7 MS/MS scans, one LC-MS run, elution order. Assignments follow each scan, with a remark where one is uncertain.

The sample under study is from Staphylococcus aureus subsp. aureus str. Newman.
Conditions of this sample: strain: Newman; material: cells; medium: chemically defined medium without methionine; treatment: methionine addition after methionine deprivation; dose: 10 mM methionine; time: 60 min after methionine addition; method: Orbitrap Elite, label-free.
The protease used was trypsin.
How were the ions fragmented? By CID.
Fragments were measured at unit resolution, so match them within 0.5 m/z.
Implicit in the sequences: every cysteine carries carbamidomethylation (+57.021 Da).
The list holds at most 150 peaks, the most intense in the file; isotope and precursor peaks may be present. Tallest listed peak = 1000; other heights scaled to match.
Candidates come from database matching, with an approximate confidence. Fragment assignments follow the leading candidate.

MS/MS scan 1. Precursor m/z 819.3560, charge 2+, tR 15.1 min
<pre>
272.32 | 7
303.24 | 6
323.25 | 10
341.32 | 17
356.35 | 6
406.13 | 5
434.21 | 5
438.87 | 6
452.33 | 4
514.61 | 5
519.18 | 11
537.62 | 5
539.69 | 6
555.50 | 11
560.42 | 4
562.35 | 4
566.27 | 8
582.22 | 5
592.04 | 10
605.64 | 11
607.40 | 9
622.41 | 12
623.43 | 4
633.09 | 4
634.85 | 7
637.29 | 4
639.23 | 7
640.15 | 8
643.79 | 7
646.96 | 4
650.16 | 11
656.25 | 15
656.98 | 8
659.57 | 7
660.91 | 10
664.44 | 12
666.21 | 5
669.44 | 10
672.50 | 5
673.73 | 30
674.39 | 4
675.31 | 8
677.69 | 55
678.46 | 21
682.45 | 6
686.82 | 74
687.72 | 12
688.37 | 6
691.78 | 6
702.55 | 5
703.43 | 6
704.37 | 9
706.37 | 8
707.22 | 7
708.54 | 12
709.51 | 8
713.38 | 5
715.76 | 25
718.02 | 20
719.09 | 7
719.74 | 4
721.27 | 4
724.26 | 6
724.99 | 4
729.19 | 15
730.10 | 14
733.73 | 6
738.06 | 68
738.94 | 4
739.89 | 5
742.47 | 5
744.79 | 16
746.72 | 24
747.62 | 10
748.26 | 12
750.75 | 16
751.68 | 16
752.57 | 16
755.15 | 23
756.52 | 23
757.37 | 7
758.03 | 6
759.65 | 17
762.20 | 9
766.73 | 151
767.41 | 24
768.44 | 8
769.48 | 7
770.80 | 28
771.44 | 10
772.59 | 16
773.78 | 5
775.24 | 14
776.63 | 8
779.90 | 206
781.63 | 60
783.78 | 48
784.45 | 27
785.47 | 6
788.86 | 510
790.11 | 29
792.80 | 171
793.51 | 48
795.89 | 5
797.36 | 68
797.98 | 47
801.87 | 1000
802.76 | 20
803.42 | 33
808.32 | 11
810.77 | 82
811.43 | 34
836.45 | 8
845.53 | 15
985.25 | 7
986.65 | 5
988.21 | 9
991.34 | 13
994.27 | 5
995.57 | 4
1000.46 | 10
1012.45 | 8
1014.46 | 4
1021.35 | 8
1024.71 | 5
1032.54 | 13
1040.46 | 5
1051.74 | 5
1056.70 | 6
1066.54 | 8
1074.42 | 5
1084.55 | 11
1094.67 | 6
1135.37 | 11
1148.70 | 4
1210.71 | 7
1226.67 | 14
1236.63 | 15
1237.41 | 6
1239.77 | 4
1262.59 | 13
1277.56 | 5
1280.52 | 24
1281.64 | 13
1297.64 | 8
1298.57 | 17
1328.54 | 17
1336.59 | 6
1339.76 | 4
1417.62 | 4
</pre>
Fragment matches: -
Best candidate: no confident match

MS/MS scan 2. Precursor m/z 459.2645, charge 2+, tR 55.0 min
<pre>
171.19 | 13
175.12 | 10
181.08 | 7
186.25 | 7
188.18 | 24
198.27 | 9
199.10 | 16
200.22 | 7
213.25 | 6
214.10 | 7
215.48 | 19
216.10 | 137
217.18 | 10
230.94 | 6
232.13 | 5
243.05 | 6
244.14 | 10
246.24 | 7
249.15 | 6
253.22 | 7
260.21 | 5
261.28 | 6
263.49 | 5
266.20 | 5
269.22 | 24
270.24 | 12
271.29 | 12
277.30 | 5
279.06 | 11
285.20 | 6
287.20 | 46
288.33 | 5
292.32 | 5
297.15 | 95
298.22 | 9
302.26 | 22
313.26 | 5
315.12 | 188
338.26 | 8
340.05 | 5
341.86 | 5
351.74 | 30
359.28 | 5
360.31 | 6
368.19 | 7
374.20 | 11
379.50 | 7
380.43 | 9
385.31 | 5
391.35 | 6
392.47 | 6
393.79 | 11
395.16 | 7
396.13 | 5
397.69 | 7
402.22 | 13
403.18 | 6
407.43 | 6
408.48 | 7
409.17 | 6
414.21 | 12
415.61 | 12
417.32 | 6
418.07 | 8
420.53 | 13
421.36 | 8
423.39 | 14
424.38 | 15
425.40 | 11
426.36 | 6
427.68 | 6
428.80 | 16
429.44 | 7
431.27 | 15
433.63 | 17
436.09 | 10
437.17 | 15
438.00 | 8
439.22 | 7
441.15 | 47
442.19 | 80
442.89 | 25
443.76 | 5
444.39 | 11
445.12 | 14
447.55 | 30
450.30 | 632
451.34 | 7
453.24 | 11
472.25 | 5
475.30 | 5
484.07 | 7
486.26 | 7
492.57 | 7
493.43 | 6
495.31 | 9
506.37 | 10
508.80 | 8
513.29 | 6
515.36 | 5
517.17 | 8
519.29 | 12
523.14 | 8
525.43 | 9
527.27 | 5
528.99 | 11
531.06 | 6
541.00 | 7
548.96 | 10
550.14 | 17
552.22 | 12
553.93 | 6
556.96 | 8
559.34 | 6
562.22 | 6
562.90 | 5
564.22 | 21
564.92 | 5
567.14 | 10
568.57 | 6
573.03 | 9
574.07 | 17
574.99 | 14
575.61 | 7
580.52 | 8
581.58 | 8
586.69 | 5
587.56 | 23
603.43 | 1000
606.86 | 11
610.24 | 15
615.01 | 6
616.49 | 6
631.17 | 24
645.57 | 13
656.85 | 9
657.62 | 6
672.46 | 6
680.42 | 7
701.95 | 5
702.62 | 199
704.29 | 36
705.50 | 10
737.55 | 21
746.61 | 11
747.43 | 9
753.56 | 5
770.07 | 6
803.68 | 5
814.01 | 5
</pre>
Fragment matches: 603.43: y5, 302.26: y5^2, 702.62: y6 +V, 351.74: y6^2, 216.10: b2 +NT, 315.12: b3 +V, 297.15: b3-H2O, 188.18: a2, 287.20: a3, 450.30: parent-H2O^2
Best candidate: NTVPFIAR
Match confidence: strong, 85%
Other possibilities: none
Theoretical neutral mass: 916.5131 Da | Bond coverage: 2 of 7 | Organism: Staphylococcus aureus

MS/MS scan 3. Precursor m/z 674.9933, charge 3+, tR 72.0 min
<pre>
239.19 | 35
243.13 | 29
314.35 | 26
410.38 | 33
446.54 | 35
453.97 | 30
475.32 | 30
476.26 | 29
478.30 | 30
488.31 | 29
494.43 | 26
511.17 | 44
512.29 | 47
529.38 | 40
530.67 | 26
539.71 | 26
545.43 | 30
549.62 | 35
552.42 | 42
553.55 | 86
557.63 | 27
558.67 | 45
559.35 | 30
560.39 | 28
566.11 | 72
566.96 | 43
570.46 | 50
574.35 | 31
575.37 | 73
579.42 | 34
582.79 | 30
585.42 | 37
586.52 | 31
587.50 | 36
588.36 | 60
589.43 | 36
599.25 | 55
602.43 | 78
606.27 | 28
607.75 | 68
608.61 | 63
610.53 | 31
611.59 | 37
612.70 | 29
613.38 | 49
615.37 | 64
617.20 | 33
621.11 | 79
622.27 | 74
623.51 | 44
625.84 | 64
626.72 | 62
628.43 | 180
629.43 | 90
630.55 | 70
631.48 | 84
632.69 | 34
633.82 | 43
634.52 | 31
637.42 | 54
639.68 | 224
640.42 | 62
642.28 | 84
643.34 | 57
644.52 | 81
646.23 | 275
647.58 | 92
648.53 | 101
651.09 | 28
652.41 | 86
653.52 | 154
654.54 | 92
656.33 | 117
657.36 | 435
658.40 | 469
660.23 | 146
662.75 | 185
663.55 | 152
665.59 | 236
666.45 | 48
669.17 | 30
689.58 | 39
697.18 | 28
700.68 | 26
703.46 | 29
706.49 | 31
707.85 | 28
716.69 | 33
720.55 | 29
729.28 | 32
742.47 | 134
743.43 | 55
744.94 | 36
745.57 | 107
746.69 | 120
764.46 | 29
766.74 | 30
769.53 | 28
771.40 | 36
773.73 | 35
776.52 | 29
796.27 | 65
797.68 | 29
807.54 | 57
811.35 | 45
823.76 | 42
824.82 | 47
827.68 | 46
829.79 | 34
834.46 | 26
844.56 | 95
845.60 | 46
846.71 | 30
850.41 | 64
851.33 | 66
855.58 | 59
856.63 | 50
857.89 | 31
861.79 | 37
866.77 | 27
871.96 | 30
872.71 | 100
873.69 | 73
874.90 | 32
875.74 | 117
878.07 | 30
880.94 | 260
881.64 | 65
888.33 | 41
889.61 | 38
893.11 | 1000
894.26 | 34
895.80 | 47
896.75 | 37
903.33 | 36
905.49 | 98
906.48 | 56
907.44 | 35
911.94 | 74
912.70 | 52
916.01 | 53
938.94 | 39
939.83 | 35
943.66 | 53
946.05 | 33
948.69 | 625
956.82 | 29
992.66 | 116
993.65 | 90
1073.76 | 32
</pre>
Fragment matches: 575.37: y5, 646.23: y6 +A, 745.57: y7 +V, 880.94: y15^2, 639.68: b10^2
Best candidate: YVFLDHNNQFVADQNAK
Match confidence: moderate, 75%
Other possibilities: none

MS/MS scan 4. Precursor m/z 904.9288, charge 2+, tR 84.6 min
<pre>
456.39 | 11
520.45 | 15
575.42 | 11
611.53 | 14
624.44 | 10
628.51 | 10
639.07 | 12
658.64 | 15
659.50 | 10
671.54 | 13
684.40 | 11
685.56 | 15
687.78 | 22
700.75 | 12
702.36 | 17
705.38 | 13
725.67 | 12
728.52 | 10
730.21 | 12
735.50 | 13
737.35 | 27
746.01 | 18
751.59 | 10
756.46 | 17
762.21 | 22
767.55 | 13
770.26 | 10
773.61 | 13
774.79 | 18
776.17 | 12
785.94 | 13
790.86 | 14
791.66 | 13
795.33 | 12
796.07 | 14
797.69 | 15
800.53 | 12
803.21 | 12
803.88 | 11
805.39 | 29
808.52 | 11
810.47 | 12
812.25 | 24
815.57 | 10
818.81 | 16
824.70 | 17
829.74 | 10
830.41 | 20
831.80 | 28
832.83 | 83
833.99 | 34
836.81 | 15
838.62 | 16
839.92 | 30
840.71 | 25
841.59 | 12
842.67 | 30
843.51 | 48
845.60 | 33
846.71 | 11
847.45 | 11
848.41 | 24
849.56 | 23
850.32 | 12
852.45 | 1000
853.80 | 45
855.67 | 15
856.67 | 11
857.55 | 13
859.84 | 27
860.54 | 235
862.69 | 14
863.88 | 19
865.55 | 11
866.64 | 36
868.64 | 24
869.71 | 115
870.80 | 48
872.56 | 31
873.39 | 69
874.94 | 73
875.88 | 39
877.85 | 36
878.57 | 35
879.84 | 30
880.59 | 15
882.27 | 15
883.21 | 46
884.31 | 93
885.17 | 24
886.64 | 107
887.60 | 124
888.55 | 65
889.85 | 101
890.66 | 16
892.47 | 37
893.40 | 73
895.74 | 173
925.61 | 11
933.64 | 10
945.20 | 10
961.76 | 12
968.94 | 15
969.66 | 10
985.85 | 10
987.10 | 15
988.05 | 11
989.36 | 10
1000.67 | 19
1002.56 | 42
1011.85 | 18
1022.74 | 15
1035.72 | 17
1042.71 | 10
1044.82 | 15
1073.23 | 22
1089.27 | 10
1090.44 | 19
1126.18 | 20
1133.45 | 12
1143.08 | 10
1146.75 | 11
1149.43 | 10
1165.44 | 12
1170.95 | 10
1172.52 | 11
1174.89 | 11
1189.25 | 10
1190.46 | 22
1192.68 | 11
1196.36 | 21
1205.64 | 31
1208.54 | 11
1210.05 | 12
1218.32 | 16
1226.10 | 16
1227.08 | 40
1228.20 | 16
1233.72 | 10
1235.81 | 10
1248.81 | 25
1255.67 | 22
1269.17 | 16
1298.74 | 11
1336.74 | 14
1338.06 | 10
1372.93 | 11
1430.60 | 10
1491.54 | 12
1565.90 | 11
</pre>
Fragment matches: -
Best candidate: no peptide assigned

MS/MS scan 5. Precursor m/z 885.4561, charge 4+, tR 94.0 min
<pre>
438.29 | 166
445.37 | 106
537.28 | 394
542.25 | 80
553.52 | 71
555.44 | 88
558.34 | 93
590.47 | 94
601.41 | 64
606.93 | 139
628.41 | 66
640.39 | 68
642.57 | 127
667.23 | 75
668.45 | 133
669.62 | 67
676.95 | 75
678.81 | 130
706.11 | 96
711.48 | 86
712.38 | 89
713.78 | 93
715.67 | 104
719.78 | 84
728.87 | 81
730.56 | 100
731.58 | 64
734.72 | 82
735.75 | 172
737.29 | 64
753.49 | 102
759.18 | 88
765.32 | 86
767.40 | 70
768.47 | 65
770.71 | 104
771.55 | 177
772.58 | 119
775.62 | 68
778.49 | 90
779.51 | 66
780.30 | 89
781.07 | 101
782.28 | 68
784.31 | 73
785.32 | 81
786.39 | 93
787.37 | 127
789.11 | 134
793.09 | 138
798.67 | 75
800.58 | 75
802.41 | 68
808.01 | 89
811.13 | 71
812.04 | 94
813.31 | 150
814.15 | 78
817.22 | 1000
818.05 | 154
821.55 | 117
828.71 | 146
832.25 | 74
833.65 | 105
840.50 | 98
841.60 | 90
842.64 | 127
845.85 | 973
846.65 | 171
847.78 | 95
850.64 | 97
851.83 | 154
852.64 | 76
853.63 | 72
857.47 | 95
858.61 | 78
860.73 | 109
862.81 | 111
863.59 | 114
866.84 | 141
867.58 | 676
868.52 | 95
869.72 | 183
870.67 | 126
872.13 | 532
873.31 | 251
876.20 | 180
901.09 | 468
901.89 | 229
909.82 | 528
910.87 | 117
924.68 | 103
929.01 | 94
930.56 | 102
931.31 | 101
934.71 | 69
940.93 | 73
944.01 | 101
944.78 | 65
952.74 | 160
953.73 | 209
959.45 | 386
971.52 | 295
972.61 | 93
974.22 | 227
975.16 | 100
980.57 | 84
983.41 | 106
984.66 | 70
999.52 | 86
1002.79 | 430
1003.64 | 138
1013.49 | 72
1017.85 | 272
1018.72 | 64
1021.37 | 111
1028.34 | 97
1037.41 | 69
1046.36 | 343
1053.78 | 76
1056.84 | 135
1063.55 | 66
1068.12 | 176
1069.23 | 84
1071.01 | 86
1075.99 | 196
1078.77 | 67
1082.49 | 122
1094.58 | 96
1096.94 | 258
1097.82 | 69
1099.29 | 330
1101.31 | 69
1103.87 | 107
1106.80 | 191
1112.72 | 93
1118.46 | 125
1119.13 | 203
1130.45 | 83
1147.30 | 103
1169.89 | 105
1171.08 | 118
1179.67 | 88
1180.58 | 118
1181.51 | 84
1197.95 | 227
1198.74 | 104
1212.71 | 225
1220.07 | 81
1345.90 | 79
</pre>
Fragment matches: -
Best candidate: no reliable match

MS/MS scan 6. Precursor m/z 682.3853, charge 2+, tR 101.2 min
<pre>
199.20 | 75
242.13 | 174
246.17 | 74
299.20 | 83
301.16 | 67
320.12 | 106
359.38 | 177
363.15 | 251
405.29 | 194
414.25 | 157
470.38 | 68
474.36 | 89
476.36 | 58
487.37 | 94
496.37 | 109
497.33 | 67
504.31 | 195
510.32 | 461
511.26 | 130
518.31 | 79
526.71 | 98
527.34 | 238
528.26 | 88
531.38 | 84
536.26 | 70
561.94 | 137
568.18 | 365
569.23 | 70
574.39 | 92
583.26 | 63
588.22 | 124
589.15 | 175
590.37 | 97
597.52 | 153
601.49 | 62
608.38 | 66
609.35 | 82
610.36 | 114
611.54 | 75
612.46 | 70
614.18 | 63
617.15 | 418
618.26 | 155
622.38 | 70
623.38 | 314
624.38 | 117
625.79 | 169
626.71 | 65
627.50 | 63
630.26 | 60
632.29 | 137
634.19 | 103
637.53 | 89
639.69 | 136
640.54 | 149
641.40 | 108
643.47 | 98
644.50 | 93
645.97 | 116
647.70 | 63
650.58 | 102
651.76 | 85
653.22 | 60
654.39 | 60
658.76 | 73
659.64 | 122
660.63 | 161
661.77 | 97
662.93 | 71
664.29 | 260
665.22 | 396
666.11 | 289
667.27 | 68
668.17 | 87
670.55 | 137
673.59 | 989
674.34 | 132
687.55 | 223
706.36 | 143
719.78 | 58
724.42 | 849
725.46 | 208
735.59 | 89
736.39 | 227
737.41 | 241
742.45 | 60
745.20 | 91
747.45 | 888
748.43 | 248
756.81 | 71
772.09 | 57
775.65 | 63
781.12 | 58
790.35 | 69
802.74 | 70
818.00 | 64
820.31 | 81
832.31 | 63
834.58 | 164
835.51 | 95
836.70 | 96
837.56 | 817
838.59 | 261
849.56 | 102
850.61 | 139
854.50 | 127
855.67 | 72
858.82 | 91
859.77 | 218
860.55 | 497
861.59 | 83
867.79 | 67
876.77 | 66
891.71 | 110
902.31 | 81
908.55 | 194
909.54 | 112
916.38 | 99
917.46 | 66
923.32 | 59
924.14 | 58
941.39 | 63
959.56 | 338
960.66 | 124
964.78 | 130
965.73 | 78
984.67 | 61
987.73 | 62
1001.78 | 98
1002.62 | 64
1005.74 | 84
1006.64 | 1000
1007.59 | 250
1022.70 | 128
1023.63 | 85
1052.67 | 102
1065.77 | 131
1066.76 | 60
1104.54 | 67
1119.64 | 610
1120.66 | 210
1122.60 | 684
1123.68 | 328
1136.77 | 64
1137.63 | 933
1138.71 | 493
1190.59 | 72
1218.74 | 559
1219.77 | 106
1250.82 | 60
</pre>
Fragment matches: 536.26: y4, 747.45: y6 +PN, 860.55: y7 +I, 959.56: y8 +V, 1122.60: y9 +Y, 561.94: y9^2, 1250.82: y10 +Q, 242.13: b2 +LQ, 405.29: b3 +Y, 504.31: b4 +V, 1104.54: b9, 518.31: y4-H2O, 476.36: a4, 673.59: parent-H2O^2, 748.43: y6 13C, 861.59: y7 13C, 960.66: y8 13C, 1123.68: y9 13C
Best candidate: LQYVIPNEFLK
Match confidence: strong, 90%
Other possibilities: none
Theoretical neutral mass: 1362.7547 Da | Bond coverage: 7 of 10

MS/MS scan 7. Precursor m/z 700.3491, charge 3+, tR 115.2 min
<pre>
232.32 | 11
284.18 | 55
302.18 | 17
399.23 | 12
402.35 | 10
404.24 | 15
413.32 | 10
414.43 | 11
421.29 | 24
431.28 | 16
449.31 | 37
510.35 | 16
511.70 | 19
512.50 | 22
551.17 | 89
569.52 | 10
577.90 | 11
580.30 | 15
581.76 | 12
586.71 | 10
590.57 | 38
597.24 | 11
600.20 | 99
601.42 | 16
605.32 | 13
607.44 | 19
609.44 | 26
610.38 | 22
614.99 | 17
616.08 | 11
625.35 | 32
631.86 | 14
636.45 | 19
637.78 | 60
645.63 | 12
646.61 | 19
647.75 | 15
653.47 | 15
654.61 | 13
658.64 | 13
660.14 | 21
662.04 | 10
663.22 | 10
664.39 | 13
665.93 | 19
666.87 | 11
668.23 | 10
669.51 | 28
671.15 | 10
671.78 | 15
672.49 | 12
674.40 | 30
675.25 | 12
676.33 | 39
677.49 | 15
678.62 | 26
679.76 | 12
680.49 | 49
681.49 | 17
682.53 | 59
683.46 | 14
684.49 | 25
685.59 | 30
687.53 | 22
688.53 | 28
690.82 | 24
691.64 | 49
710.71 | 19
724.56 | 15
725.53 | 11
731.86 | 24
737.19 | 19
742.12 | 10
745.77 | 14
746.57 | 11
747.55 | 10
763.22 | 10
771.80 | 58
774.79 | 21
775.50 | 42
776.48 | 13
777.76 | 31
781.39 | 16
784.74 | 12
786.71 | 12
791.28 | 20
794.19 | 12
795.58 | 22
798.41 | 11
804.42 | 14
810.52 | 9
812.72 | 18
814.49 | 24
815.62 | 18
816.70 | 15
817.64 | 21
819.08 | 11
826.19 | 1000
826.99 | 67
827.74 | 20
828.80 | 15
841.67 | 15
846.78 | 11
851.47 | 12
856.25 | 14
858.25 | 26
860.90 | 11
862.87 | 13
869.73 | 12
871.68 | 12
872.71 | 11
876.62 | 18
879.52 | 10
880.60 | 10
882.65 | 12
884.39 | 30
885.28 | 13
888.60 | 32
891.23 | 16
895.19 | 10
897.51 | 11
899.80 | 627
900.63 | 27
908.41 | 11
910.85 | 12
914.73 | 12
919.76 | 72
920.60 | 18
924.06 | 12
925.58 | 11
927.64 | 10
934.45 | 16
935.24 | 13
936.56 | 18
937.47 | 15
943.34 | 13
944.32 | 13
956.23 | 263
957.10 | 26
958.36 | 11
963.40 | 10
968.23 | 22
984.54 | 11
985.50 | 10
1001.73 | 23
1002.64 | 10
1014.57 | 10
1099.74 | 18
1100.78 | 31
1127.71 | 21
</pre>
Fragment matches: -
Best candidate: no confident match